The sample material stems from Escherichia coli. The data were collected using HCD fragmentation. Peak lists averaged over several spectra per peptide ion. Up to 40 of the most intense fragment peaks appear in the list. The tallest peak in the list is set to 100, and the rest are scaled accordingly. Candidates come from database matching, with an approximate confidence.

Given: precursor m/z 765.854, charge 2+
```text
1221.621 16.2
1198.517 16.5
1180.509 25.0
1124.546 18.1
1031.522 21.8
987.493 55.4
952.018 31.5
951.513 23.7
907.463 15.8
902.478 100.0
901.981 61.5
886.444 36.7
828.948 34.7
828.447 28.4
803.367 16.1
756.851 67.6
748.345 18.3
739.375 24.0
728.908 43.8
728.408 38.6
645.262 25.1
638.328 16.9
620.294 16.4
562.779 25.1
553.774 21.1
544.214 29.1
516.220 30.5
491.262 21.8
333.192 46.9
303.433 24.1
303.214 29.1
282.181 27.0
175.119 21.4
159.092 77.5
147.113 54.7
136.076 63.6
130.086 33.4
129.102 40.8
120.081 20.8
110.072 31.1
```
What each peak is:
147.11  y1 +K
333.19  y2 +W
491.26  y4 +GT
638.33  y5 +F
739.38  y6 +T
886.44  y7 +F
987.49  y8 +T
1124.55  y9 +H
562.78  y9 2+
620.29  y10 2+ +D
544.21  b5
645.26  b6 +T
1198.52  b11
129.10  y1-H2O
130.09  y1-NH3
553.77  y9-H2O 2+
1180.51  b11-H2O
516.22  a5
756.85  precursor-H2O 2+
110.07  imm H
120.08  imm F
136.08  imm Y
159.09  imm W
Plausible peptides:
1. AGYDHTFTFGTWK	confident
Mods: none | Elemental formula: C73H95N17O20 | Matched intensity: 59% | Residues the ladder does not order: A1-Y3, G10-T11